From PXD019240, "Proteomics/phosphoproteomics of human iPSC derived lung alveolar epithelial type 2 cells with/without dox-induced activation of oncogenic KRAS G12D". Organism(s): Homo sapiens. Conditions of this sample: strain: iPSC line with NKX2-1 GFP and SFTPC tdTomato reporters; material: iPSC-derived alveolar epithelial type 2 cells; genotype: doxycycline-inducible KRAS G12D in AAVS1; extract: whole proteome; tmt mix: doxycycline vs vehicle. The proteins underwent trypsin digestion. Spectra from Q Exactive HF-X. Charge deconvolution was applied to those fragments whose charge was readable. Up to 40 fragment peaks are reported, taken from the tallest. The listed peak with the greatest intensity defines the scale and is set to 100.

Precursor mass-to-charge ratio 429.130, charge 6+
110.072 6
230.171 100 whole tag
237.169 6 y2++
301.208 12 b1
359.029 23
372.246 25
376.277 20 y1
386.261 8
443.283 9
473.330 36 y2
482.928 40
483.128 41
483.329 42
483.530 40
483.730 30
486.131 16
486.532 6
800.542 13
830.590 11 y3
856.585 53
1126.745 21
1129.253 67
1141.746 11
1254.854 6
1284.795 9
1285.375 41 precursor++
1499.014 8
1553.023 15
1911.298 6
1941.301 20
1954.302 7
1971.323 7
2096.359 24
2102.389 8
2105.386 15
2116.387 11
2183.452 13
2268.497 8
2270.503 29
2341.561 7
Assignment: (+229.16)-AK(+229.16)K(+229.16)PAGAAK(+229.16)K(+229.16)PK(+229.16)
Probability: 90%
Close rivals: nothing close
Mods: a TMT 6/10/11-plex tag on the N-terminus, a TMT 6/10/11-plex tag on K2, a TMT 6/10/11-plex tag on K3, a TMT 6/10/11-plex tag on K9, a TMT 6/10/11-plex tag on K10 and a TMT 6/10/11-plex tag on K12 | Formula: C102[13C]24H219N23[15N]6O25 | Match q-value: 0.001 | From protein: Histone H1.4 (H1-4, P10412) | Protein positions: 128-139 | Observed mass: 2568.736 Da